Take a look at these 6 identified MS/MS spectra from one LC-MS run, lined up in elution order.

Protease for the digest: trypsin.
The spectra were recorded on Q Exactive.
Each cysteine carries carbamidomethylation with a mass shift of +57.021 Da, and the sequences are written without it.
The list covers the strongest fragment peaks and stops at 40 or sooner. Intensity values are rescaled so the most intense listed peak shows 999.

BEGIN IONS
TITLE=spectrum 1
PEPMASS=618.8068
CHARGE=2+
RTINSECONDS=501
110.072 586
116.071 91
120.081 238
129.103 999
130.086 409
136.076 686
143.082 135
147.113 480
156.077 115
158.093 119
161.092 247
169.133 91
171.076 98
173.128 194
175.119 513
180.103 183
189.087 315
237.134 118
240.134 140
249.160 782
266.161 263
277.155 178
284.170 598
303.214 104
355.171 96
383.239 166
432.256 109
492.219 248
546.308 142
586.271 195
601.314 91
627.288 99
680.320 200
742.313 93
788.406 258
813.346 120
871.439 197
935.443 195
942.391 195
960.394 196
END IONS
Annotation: 147.113 is y1 | 284.170 is y2 | 383.239 is y3 | 546.308 is y4 | 788.406 is y6 | 935.443 is y7 | 189.087 is b2 | 129.103 is y1-18 | 130.086 is y1-17 | 266.161 is y2-18 | 871.439 is y7-64 | 171.076 is b2-18 | 161.092 is a2 | 237.134 is int(VH) | 110.072 is immonium H | 136.076 is immonium Y
Top candidate: TSLM[Oxidation]NQYVHK
P(correct): 99%
Alternative assignments: none
Formula: C53H85N15O17S
Measured neutral mass: 1235.599 Da
Order not fixed by the main ion series: T1-S2, N5-Q6

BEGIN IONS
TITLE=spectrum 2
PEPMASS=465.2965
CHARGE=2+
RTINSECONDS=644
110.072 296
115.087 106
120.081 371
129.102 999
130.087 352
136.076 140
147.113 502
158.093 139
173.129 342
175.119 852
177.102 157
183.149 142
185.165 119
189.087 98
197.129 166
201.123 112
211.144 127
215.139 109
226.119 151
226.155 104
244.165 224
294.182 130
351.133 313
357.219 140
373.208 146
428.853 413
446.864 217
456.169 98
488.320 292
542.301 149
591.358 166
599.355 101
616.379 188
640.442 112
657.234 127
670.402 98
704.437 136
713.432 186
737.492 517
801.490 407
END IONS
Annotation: 147.113 is y1 | 591.358 is y5 | 704.437 is y6 | 801.490 is y7 | 226.155 is b2 | 599.355 is b5 | 670.402 is b6 | 129.102 is y1-18 | 130.087 is y1-17 | 640.442 is y6-64 | 737.492 is y7-64
Top candidate: KPLLM[Oxidation]AIK
P(correct): 99%
Alternative assignments: none
Formula: C43H80N10O10S
Measured neutral mass: 928.578 Da
Order not fixed by the main ion series: L4-M5

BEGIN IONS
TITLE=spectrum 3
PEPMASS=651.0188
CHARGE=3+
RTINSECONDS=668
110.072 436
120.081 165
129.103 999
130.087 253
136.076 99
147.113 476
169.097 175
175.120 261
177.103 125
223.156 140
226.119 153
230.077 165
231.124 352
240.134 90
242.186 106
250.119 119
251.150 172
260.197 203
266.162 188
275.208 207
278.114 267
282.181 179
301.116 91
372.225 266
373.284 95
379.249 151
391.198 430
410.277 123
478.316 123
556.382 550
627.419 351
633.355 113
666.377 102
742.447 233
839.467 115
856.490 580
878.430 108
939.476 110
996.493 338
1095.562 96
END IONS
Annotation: 147.113 is y1 | 275.208 is y2 | 556.382 is y5 | 627.419 is y6 | 742.447 is y7 | 856.490 is y8 | 266.162 is b2 | 379.249 is b3 | 478.316 is b4 | 666.377 is b6 | 939.476 is b9 | 996.493 is b10 | 1095.562 is b11 | 129.103 is y1-18 | 130.087 is y1-17 | 839.467 is y8-17 | 169.097 is int(AP) | 223.156 is int(HI-28) | 230.077 is int(ND) | 240.134 is int(APA) | 242.186 is int(LK) | 251.150 is int(HI) | 282.181 is int(PAL) | 301.116 is int(NDA) | 410.277 is int(PALK) | 110.072 is immonium H
Top candidate: KHIVGMTGDGVNDAPALKK
P(correct): 99%
Alternative assignments: none
Formula: C84H143N25O26S
Measured neutral mass: 1950.035 Da
Order not fixed by the main ion series: K1-H2, G5-M6, T7-D9, P15-L17

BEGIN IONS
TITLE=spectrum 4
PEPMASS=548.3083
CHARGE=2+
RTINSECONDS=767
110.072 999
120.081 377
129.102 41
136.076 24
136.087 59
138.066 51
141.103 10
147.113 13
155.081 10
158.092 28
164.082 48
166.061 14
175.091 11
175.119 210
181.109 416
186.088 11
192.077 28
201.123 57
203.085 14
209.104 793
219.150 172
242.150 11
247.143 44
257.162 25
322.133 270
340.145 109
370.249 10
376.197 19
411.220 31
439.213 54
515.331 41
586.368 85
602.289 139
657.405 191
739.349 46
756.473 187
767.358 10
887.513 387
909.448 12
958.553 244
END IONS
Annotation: 175.119 is y1 | 515.331 is y5 | 586.368 is y6 | 657.405 is y7 | 756.473 is y8 | 887.513 is y9 | 958.553 is y10 | 209.104 is b2 | 340.145 is b3 | 439.213 is b4 | 158.092 is y1-17 | 257.162 is y2-17 | 370.249 is y3-17 | 322.133 is b3-18 | 181.109 is a2 | 411.220 is a4 | 175.091 is int(AM-28) | 203.085 is int(AM) | 242.150 is int(VAA) | 110.072 is immonium H
Top candidate: HAMVAAGALVR
P(correct): 99%
Alternative assignments: none
Formula: C47H82N16O12S
Measured neutral mass: 1094.602 Da
Order not fixed by the main ion series: G7-V10

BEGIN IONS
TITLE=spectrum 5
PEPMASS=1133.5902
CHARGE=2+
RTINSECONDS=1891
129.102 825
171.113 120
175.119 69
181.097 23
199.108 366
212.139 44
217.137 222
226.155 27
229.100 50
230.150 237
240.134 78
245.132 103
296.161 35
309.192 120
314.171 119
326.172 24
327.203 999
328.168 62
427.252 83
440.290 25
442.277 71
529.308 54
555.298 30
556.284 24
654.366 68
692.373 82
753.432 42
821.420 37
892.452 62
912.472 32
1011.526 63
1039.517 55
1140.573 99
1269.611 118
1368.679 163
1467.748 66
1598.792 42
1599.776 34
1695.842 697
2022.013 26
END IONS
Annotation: 175.119 is y1 | 442.277 is y4 | 529.308 is y5 | 692.373 is y6 | 821.420 is y7 | 892.452 is y8 | 1039.517 is y9 | 1140.573 is y10 | 1269.611 is y11 | 1368.679 is y12 | 1467.748 is y13 | 1598.792 is y14 | 1695.842 is y15 | 912.472 is y16^2 | 1011.526 is y18^2 | 245.132 is b2 | 217.137 is a2 | 309.192 is int(PTK-18) | 327.203 is int(PTK) | 328.168 is int(PMV) | 440.290 is int(IPTK) | 555.298 is int(PTKPM) | 556.284 is int(PMVVE) | 654.366 is int(PTKPMV)
Top candidate: MIPTKPMVVETFAEYSPLGR
P(correct): 90%
Alternative assignments: none
Formula: C103H164N24O29S2
From protein: Elongation factor 1-alpha (L7YGV0)
Measured neutral mass: 2265.166 Da
Order not fixed by the main ion series: M1-I2, P3-T4, P17-G19

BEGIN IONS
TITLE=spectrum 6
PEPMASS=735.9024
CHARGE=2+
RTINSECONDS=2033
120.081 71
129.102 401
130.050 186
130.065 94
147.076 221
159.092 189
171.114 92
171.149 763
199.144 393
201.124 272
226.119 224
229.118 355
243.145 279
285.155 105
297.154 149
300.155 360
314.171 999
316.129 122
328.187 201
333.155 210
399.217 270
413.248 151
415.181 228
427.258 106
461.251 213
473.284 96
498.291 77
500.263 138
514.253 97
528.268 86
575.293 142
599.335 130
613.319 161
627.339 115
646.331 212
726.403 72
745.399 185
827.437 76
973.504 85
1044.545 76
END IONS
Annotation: 147.076 is y1 | 333.155 is y2 | 461.251 is y3 | 575.293 is y4 | 646.331 is y5 | 745.399 is y6 | 973.504 is y8 | 1044.545 is y9 | 199.144 is b2 | 314.171 is b3 | 427.258 is b4 | 498.291 is b5 | 613.319 is b6 | 726.403 is b7 | 130.050 is y1-17 | 316.129 is y2-17 | 171.149 is a2 | 171.114 is int(VA) | 201.124 is int(DL-28) | 229.118 is int(DL) | 243.145 is int(NK) | 285.155 is int(VAN) | 300.155 is int(DLA) | 328.187 is int(VDL) | 413.248 is int(VANK) | 415.181 is int(DLAD) | 500.263 is int(ANKW) | 159.092 is immonium W
Top candidate: VVDLADIVANKWQ
P(correct): 99%
Alternative assignments: none
Formula: C67H107N17O20
Measured neutral mass: 1469.790 Da
Order not fixed by the main ion series: none